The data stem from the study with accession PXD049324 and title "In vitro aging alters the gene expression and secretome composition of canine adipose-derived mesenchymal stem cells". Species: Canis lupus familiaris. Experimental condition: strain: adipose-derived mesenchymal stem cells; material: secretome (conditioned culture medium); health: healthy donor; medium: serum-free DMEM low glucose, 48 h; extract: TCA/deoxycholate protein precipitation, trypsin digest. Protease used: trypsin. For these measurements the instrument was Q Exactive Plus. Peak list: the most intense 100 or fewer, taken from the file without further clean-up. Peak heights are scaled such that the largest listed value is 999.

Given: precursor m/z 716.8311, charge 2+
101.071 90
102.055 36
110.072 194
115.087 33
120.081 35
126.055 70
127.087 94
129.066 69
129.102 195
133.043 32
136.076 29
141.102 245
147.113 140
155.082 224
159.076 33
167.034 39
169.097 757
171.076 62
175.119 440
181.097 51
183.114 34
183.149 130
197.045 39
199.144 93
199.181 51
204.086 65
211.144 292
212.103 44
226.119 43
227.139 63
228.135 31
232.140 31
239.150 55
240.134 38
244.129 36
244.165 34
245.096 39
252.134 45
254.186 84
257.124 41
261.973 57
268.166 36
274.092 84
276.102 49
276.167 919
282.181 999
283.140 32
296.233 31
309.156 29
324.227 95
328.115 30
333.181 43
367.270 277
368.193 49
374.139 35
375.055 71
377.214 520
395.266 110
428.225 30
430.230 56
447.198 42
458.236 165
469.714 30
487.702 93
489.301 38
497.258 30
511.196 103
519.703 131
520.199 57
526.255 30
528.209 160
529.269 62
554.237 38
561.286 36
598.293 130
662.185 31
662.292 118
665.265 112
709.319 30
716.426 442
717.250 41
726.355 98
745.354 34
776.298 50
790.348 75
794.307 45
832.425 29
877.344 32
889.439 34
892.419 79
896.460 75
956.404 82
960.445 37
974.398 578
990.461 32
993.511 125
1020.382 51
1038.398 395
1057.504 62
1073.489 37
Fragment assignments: y1 = 175.12 | y2 = 276.17 | y3 = 377.21 | y4 = 528.21 | y5 = 665.27 | y6 = 794.31 | y8 = 1038.40 | y8++ = 519.70 | b2 = 169.10 | b3 = 282.18 | b4 = 395.27 | y6-H2O = 776.30 | y7-CH4SO = 877.34 | y8-CH4SO = 974.40 | y8-H2O = 1020.38 | y8-CH4SO++ = 487.70 | a2 = 141.10 | a3 = 254.19 | a4 = 367.27 | int PL-CO = 183.15 | int PL = 211.14 | int PM(+15.99) = 245.10 | int PLI = 324.23 | int PM(+15.99)E = 374.14 | int PM(+15.99)EH = 511.20 | immonium E = 102.06 | immonium H = 110.07
Proposed peptide: APLIPM(+15.99)EHC(+47.98)TTR (fair, 80%) / APLIP(+15.99)MEHC(+47.98)TTR (speculative, 5%)
Localization is not certain.
Protein: SPARC (SPARC, A0A8C0QBE3); Residues: 257-268; Taxon: Canis lupus